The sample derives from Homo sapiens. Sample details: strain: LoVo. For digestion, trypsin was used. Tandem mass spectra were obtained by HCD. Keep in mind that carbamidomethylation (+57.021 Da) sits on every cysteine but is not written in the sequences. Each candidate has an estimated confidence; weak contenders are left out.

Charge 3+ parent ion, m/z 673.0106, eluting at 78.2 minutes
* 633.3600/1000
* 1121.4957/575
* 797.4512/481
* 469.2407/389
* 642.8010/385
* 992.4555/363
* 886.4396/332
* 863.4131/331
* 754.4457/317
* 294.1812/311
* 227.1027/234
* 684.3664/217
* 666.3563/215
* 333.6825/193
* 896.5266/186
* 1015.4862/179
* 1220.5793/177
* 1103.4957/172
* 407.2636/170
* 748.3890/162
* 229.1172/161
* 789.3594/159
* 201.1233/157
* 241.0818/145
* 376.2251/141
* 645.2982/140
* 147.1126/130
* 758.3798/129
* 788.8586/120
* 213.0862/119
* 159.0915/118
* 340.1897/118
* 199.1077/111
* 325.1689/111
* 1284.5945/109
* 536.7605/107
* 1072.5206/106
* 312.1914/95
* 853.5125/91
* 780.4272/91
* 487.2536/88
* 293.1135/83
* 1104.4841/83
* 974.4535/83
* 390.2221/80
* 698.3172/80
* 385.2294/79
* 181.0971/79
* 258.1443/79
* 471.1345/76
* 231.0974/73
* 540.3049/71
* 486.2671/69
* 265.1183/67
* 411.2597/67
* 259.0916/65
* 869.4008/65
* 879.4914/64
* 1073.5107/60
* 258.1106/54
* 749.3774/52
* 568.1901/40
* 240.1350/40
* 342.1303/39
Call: [+43.0058]-KEGKPTIVEEDDPELFK
Confidence: 95%
Modified residues: carbamylation on the N-terminus
Calculated mass: 2016.0052 Da
Precursor error: +2.4 ppm
Matched intensity: 65%
Bonds covered: 11 of 16
Protein: DnaJ homolog subfamily C member 8 (DNAJC8, O75937)
Location: 143-159
Taxon: Homo sapiens
Residues the ladder does not order: K1-K4, P5-T6, P13-E14
Peak labels:
mz,ion
147.1126,y1+
294.1812,y2+
407.2636,y3+
633.3600,y5+
748.3890,y6+
863.4131,y7+
992.4555,y8+
1121.4957,y9+
486.2671,b4+
684.3664,b6+
797.4512,b7+
896.5266,b8+
974.4535,y8-H2O+
1103.4957,y9-H2O+
469.2407,b4-NH3+
666.3563,b6-H2O+
333.6825,b6-H2O++
780.4272,b7-NH3+
390.2221,b7-H2O++
879.4914,b8-NH3+
181.0971,int PT-H2O
199.1077,int PT
201.1233,int VE-CO
213.0862,int DP
227.1027,int PE
229.1172,int VE
231.0974,int EE-CO
241.0818,int EE-H2O
259.0916,int EE
312.1914,int PTI
342.1303,int DPE
411.2597,int PTIV
487.2536,int PELF
540.3049,int PTIVE
Likely interfering peptide: KLNECLQEVYEPDWPGRDEANK (4+, m/z 673.32): b5+ 645.2982, b7+ 886.4396, b8+ 1015.4862, y9+ 1072.5206, y11+ 1284.5945